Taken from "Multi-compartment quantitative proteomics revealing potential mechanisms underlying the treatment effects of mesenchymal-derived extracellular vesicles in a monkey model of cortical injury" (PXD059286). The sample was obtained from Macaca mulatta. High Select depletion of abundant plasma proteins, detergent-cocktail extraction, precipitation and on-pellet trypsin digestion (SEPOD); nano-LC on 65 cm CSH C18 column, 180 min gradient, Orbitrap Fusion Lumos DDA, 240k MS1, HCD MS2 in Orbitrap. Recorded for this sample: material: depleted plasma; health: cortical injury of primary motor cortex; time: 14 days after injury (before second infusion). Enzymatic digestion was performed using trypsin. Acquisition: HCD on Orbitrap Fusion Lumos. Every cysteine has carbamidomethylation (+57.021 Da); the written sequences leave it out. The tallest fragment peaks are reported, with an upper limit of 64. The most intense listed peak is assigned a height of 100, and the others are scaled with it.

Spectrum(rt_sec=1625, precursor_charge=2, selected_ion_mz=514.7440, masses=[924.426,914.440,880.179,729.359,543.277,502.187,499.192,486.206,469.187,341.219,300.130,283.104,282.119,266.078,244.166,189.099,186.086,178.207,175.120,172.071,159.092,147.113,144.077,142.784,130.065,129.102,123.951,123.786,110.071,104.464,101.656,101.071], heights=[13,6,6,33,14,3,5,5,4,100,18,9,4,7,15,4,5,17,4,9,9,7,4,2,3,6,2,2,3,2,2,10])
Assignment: NGQWSDPPK, very high, 99%
Modifications: none | Error: +1.1 ppm | Matched intensity: 77% | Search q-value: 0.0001 | Measured neutral mass: 1027.473 Da
Fragment assignments:
ion	m/z
y1+	147.113
y2+	244.166
y3+	341.219
y5+	543.277
y6+	729.359
y8+	914.440
b2+	172.071
b3+	300.130
b4+	486.206
y1-H2O+	129.102
b3-H2O+	282.119
b3-NH3+	283.104
b4-NH3+	469.187
a2+	144.077
internal-GQ	186.086
immonium Q	101.071
immonium W	159.092